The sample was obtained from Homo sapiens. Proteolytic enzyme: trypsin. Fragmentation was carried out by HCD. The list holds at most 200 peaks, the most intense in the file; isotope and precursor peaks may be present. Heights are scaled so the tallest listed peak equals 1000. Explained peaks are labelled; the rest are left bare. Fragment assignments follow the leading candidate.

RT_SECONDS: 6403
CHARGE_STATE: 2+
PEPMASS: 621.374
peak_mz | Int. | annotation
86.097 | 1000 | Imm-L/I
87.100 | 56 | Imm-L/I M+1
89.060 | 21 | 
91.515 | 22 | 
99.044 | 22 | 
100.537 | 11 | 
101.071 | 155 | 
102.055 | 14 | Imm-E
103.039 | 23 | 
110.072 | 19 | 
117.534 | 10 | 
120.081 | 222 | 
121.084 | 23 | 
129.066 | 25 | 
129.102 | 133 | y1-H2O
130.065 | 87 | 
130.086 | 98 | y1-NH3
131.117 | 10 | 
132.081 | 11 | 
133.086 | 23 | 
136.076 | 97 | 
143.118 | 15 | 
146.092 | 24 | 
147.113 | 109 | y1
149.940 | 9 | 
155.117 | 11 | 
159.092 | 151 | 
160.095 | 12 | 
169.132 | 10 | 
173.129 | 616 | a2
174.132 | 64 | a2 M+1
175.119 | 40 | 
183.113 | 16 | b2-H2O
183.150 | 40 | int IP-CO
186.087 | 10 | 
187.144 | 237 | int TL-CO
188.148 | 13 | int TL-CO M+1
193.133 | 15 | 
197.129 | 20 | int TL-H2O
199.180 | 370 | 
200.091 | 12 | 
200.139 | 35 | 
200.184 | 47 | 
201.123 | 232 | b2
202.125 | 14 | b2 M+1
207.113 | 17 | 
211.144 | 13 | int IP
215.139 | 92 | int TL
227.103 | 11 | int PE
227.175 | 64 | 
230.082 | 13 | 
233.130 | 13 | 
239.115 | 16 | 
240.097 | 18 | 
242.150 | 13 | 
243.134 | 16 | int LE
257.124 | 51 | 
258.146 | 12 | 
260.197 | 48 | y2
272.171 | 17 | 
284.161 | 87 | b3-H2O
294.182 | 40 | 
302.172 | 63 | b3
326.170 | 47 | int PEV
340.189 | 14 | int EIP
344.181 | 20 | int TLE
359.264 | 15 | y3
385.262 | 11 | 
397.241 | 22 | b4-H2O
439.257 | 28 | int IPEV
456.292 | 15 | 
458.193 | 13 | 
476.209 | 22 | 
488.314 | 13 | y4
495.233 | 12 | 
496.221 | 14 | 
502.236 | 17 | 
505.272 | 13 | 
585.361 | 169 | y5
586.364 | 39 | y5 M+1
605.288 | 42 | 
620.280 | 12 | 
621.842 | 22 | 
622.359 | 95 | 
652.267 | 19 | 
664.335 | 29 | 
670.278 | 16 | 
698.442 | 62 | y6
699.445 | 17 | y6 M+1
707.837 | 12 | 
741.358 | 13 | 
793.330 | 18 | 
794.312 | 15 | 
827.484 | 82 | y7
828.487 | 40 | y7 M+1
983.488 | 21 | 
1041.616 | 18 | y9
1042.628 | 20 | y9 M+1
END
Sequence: TVTLEIPEVLK, probability 0.99
PTMs: none
Elemental formula: C57H100N12O18
Calculated mass: 1240.7279 Da
Matched intensity: 62%
Cleavages seen: 9 of 10
Protein match: MSL complex subunit 3B (MSL3B, P0C860)
Location: 5-15
Species: Homo sapiens
Measured neutral mass: 1240.733 Da
Order taken from the database: T1-V2